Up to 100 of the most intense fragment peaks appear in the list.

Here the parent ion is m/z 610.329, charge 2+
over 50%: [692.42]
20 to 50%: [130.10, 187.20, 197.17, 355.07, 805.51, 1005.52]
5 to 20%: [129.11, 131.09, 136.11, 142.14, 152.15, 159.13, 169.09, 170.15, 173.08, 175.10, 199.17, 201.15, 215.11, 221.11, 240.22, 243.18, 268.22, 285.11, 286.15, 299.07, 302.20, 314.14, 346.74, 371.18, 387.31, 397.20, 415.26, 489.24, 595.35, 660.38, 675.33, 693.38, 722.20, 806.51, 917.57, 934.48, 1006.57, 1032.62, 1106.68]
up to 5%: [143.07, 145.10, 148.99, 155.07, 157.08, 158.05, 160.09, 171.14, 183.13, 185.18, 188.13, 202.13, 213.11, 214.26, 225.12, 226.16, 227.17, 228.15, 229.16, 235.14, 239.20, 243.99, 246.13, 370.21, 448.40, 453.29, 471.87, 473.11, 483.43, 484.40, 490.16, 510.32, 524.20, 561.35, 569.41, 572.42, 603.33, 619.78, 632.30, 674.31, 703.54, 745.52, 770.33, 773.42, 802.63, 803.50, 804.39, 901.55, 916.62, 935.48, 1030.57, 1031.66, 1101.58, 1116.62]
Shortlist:
1) LTAELPAAMFR: 99%
Mods: none
Monoisotopic mass: 1218.6431 Da
Share of listed intensity explained: 46%
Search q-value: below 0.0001
Source protein: mannose-6-phosphate isomerase (manA, I7G517)
Protein's organism: Mycolicibacterium smegmatis
Observed mass: 1218.643 Da
Residues the ladder does not order: L1-T2, M9-F10
Assignments: 175.10 = y1; 453.29 = y3; 524.20 = y4; 595.35 = y5; 692.42 = y6; 346.74 = y6++; 805.51 = y7; 934.48 = y8; 1005.52 = y9; 215.11 = b2; 286.15 = b3; 415.26 = b4; 157.08 = y1-H2O; 158.05 = y1-NH3; 675.33 = y6-NH3; 197.17 = b2-H2O; 268.22 = b3-H2O; 397.20 = b4-H2O; 510.32 = b5-H2O; 187.20 = a2; 387.31 = a4; 693.38 = y6 M+1; 806.51 = y7 M+1; 935.48 = y8 M+1; 1006.57 = y9 M+1

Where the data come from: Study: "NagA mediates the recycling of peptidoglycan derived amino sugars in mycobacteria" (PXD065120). Taxon: Mycolicibacterium smegmatis. Conditions of this sample: material: whole cells; medium: Middlebrook 7H9; time: mid-exponential phase (OD600 0.8); genotype: wild type. Proteins were proteolysed with trypsin. Acquisition instrument: Orbitrap Fusion. Fragment masses are of low resolution, good to about 0.5 m/z.